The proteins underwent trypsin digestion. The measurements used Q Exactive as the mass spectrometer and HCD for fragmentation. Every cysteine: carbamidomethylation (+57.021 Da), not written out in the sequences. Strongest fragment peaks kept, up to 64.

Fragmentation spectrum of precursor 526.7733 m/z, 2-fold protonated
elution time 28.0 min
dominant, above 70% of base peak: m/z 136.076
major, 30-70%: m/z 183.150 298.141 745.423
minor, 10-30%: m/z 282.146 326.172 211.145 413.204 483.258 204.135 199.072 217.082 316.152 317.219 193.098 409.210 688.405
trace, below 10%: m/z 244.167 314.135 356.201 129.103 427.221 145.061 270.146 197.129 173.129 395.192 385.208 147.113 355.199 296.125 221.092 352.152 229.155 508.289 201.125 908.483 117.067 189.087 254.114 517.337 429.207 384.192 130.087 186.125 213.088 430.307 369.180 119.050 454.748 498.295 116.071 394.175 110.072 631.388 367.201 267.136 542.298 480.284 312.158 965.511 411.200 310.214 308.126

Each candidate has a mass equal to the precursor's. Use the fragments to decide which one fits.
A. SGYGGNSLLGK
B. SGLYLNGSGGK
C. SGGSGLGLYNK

Select A (SGYGGNSLLGK).

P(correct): 99%
Ion assignments: a2 = 117.067; y1-H2O = 129.103; y1-NH3 = 130.087; imm(Y) = 136.076; b2 = 145.061; y1 = 147.113; y2-H2O = 186.125; y2 = 204.135; b3 = 308.126; y3 = 317.219; y4 = 430.307; y9(2+) = 454.748; y10(2+) = 483.258; y5 = 517.337; y7 = 688.405; y8 = 745.423; y9 = 908.483; y10 = 965.511